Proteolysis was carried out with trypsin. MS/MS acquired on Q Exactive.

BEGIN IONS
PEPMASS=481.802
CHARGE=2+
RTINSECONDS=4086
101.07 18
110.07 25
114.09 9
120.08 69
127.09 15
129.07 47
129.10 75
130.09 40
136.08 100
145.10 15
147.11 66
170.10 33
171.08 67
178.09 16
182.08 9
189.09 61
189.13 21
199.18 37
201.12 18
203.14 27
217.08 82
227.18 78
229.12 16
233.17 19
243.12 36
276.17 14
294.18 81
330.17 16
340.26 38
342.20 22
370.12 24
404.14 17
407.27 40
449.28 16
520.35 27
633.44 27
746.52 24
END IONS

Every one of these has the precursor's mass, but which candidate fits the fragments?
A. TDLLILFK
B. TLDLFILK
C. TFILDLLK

Best fit: A
b and y ion matches: 8 for A, 4 for B and 1 for C.

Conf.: very strong, 99%
Explained peaks:
immonium F: 120.08
y1-H2O: 129.10
y1-NH3: 130.09
y1: 147.11
a2: 189.09
b2: 217.08
y2-H2O: 276.17
y2: 294.18
b3: 330.17
int(LLI): 340.26
int(DLL): 342.20
y3: 407.27
y4: 520.35
y5: 633.44
y6: 746.52